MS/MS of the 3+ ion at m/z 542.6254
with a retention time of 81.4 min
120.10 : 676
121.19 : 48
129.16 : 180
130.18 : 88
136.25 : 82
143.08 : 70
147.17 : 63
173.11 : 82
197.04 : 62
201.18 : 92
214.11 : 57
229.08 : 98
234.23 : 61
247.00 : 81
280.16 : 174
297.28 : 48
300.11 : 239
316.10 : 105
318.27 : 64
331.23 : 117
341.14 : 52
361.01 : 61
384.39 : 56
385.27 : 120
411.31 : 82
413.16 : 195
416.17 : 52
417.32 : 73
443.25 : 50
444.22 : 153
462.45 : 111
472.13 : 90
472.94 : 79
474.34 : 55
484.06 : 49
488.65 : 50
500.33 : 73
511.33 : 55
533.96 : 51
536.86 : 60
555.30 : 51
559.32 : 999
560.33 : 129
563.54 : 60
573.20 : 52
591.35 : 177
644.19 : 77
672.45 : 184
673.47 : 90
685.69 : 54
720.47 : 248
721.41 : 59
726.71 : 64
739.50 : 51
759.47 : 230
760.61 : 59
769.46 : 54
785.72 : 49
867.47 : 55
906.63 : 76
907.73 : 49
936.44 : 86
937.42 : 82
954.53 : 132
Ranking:
1. KTDVFEFSLPMALK - 0.99
Mass error: +0.6 ppm | Bond coverage: 10 of 13 | Neutral mass: 1624.854 Da | Order not fixed by the main ion series: K1-D3, A12-L13
Fragment ions: 120.10 F immonium, 129.16 y1-H2O, 147.17 y1, 173.11 b3(2+), 280.16 y5(2+), 331.23 y3, 444.22 b4, 462.45 y4, 559.32 y5, 560.33 y5 M+1, 591.35 b5, 672.45 y6, 673.47 y6 M+1, 720.47 b6, 721.41 b6 M+1, 759.47 y7, 760.61 y7 M+1, 867.47 b7, 906.63 y8, 907.73 y8 M+1, 936.44 b8-H2O, 954.53 b8

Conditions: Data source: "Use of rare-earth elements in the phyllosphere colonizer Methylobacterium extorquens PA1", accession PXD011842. Organism of origin: Methylorubrum extorquens PA1. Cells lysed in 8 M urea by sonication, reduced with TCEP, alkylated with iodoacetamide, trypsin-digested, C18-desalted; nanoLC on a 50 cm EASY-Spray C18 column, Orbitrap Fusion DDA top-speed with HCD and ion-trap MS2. Conditions of this sample: strain: PA1; material: bacterial cells. Protease: trypsin. Measured on Orbitrap Fusion (HCD). Fragment m/z values are accurate only to about 0.5.